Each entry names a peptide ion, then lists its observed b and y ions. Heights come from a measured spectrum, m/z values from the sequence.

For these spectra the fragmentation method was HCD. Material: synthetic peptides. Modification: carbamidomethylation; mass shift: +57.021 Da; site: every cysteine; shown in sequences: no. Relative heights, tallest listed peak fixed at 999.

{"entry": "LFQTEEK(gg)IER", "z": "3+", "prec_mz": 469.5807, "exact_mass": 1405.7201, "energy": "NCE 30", "x": [417.246, 1018.516, 304.162, 175.119, 788.426, 659.383, 917.469, 261.160, 647.325, 509.762, 573.791, 619.309, 330.195, 459.238, 394.717, 389.218, 490.266], "abundance": [999, 829, 669, 649, 490, 460, 420, 400, 320, 290, 120, 110, 100, 90, 80, 60, 50], "assignment": ["y3", "y7", "y2", "y1", "y5", "y4", "y6", "b2", "y9^2", "y7^2", "y8^2", "b5", "y4^2", "y6^2", "y5^2", "b3", "b4"]}

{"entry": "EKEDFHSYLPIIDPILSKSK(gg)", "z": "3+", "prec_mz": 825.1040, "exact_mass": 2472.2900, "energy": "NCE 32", "x": [886.536, 1001.563, 1149.521, 676.399, 443.771, 563.315, 1114.647, 623.791, 794.388, 1324.783, 789.483, 575.264, 680.333, 1036.437, 476.283, 1359.658, 662.895, 1587.769, 786.342, 719.437], "abundance": [999, 619, 490, 470, 370, 370, 320, 310, 220, 190, 170, 160, 150, 140, 130, 130, 110, 70, 60, 50], "assignment": ["y7", "y8", "b9", "y5", "y7^2", "y4", "y9", "b10^2", "b13^2", "y11", "y6", "b9^2", "b11^2", "b8", "y3", "b11", "y11^2", "b13", "b6", "y12^2"]}

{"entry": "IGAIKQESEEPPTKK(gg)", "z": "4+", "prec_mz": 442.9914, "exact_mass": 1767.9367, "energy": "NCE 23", "x": [342.706, 552.625, 684.404, 587.351, 533.618, 171.113, 543.277, 242.150, 515.264, 707.862, 478.756, 956.505, 294.179, 355.234, 472.244, 490.298, 813.446, 1085.547, 261.156, 370.719, 389.251, 407.227, 509.939, 591.804, 740.430, 764.404, 799.923, 414.235, 611.388], "abundance": [999, 659, 539, 330, 210, 170, 160, 70, 50, 50, 40, 40, 30, 30, 30, 30, 30, 30, 20, 20, 20, 20, 20, 20, 20, 20, 20, 10, 10], "assignment": ["y5^2", "y14^3", "y5", "y4", "y13^3", "b2", "b10^2", "b3", "y8^2", "y11^2", "b9^2", "b9", "y4^2", "b4", "y11^3", "y3", "y6", "b10", "y1", "b7^2", "y2", "y6^2", "y12^3", "b11^2", "b7", "y12^2", "y13^2", "b8^2", "b6"]}

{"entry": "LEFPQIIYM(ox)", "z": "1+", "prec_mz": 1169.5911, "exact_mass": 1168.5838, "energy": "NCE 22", "x": [841.482, 780.396, 728.398, 1004.545, 927.464, 615.314, 555.285, 329.117, 442.201, 390.202], "abundance": [999, 769, 749, 450, 350, 150, 70, 30, 30, 20], "assignment": ["b7", "y6", "b6", "b8", "y7", "b5", "y4", "y2", "y3", "b3"]}

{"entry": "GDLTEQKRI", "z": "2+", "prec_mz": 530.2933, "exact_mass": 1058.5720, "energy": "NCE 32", "x": [774.447, 673.399, 444.269, 387.727, 544.357, 416.298, 464.746, 286.140, 887.531, 288.203, 387.187, 501.783, 132.102, 173.056, 337.203], "abundance": [999, 739, 529, 490, 440, 280, 220, 200, 200, 170, 170, 120, 70, 70, 30], "assignment": ["y6", "y5", "y7^2", "y6^2", "y4", "y3", "b8^2", "b3", "y7", "y2", "b4", "y8^2", "y1", "b2", "y5^2"]}

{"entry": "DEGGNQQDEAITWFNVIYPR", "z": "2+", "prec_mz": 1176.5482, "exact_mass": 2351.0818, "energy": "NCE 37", "x": [1195.626, 272.172, 435.235, 908.499, 1308.710, 548.319, 1094.578, 175.119, 1379.747, 761.430, 1623.817, 1508.790, 245.077, 473.163, 601.221, 647.388, 729.280, 359.120, 302.098], "abundance": [999, 879, 739, 559, 450, 430, 420, 410, 380, 370, 300, 250, 190, 130, 130, 130, 100, 80, 70], "assignment": ["y9", "y2", "y3", "y7", "y10", "y4", "y8", "y1", "y11", "y6", "y13", "y12", "b2", "b5", "b6", "y5", "b7", "b4", "b3"]}

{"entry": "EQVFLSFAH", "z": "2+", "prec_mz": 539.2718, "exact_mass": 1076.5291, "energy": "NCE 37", "x": [156.077, 227.114, 461.214, 258.108, 574.298, 721.367, 374.182, 820.435, 357.177, 704.361], "abundance": [999, 509, 460, 340, 280, 270, 180, 110, 50, 10], "assignment": ["y1", "y2", "y4", "b2", "y5", "y6", "y3", "y7", "b3", "b6"]}

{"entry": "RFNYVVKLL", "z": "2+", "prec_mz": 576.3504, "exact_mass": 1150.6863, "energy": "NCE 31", "x": [779.420, 510.803, 907.515, 680.352, 581.283, 245.186, 373.281, 340.679, 418.220, 132.102, 472.349, 291.145, 390.214, 1020.599], "abundance": [999, 549, 529, 460, 200, 170, 120, 40, 40, 30, 20, 10, 10, 10], "assignment": ["b6", "b8^2", "b7", "b5", "b4", "y2", "y3", "b5^2", "b3", "y1", "y4", "b4^2", "b6^2", "b8"]}

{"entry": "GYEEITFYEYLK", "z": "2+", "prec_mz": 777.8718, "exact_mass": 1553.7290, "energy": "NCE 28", "x": [963.482, 221.092, 1076.566, 862.435, 715.366, 479.177, 1205.609, 350.135, 423.260, 1334.651, 552.303, 147.113, 260.197, 592.261, 693.309], "abundance": [999, 450, 380, 360, 290, 270, 270, 250, 200, 160, 150, 120, 90, 60, 40], "assignment": ["y7", "b2", "y8", "y6", "y5", "b4", "y9", "b3", "y3", "y10", "y4", "y1", "y2", "b5", "b6"]}

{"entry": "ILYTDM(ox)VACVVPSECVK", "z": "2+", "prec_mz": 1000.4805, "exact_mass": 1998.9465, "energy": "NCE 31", "x": [719.339, 1148.544, 818.408, 1077.507, 227.175, 406.212, 1247.612, 917.476, 622.286, 535.254, 852.417, 1509.675, 147.113, 390.239, 753.349, 923.454, 606.313, 1610.722], "abundance": [999, 290, 220, 150, 130, 110, 90, 60, 50, 40, 30, 30, 20, 20, 20, 20, 10, 10], "assignment": ["y6", "y10", "y7", "y9", "b2", "y3", "y11", "y8", "y5", "y4", "b7", "y13", "y1", "b3", "b6", "b8", "b5", "y14"]}